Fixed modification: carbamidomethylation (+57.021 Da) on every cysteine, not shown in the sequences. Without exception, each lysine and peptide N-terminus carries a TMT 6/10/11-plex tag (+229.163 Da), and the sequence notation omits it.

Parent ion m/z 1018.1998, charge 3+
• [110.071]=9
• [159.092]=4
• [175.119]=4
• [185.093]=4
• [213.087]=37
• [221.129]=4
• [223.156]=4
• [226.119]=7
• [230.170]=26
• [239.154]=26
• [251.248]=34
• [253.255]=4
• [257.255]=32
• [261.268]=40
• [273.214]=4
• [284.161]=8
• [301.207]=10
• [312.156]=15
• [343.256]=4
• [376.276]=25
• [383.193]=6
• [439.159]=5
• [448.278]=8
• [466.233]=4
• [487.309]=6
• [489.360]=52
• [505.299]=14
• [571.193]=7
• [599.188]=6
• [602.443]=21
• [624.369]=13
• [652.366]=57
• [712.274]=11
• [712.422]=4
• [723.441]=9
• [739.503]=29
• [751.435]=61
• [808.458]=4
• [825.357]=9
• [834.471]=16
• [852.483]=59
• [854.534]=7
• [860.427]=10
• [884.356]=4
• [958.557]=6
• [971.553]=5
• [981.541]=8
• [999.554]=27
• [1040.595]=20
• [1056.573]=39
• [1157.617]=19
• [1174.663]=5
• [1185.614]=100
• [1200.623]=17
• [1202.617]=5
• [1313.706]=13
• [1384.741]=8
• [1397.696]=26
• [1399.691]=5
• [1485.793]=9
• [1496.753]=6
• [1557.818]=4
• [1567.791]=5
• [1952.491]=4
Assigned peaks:
376.276  y(1) +K
489.360  y(2) +I
602.443  y(3) +I
739.503  y(4) +H
854.534  y(5) +D
1040.595  y(7) +GE
1200.623  y(8) +C
1313.706  y(9) +L
1384.741  y(10) +A
1485.793  y(11) +T
301.207  b(1) +A
448.278  b(2) +F
505.299  b(3) +G
652.366  b(4) +F
751.435  b(5) +V
852.483  b(6) +T
999.554  b(7) +F
1056.573  b(8) +G
1185.614  b(9) +E
1397.696  b(11) +PD
1496.753  b(12) +V
1567.791  b(13) +A
834.471  b(6)-H2O
981.541  b(7)-H2O
273.214  a(1)
624.369  a(4)
723.441  a(5)
971.553  a(7)
1157.617  a(9)
185.093  internal PD-CO
213.087  internal PD
312.156  internal PDV
383.193  internal PDVA
439.159  internal GEDH
110.071  imm H
230.170  whole tag
First choice: AFGFVTFGEPDVATALCGEDHIIK (confidence 0.99)
PTMs: only the fixed ones | Formula: C134[13C]8H216N30[15N]2O40S | Monoisotopic mass: 3051.5781 Da | Matched intensity: 75% | Bond coverage: 21 of 23

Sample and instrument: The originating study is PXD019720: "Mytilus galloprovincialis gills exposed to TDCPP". Sample source (organism): Mytilus galloprovincialis. Sample conditions: run type: fraction series; material: gills; mixed conditions: control, solvent control (acetone) and TDCPP 10 µg/L at 7 and 28 days; extract: high pH reversed-phase peptide fraction; fraction: fraction 5. Protein cleavage by trypsin. Acquisition instrument: LTQ Orbitrap Elite.